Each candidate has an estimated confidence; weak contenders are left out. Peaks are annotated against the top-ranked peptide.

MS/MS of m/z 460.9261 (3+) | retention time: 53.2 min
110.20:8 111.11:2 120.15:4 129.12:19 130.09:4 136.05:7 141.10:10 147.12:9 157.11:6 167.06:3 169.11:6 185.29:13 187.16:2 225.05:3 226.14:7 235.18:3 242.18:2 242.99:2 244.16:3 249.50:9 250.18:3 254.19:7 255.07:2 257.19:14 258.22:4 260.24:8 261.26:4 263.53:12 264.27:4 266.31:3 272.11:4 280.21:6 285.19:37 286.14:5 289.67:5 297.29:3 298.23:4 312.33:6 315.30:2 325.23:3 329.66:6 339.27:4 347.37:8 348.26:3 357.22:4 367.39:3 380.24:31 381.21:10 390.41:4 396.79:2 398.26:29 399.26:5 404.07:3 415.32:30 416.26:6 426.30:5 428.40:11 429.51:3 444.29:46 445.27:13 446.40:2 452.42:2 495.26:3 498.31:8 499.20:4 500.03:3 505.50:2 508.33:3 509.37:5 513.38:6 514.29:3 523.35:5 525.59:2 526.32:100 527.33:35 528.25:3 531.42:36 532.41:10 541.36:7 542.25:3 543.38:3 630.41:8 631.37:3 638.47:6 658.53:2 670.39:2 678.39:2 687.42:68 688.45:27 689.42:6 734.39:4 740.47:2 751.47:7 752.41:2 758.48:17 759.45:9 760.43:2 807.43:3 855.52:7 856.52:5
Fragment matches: y1 at 147.12, y2 at 260.24, y3 at 347.37, y4 at 444.29, y5 at 531.42, y6 at 630.41, y7 at 687.42, y8 at 758.48, y9 at 855.52, y9++ at 428.40, b2 at 285.19, b3 at 398.26, b4 at 526.32, b7 at 751.47, y1-H2O at 129.12, y5-H2O at 513.38, b4-H2O at 508.33, a2 at 257.19, a4 at 498.31, F immonium at 120.15, b3 isotope at 399.26, y4 isotope at 445.27, b4 isotope at 527.33, y5 isotope at 532.41, y6 isotope at 631.37, y7 isotope at 688.45, b7 isotope at 752.41, y8 isotope at 759.45
Ranked matches:
#1 HFLQPAGVSPSLK [very high, 99%]
Formula: C64H101N17O17 | Precursor mass error: +0.2 ppm | Cleavages seen: 11 of 12 | Residues whose order the peaks leave open: H1-F2

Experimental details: Proteolysis was carried out with trypsin. Fragmentation: HCD; instrument: Orbitrap Fusion. Fragment m/z values are accurate only to about 0.5.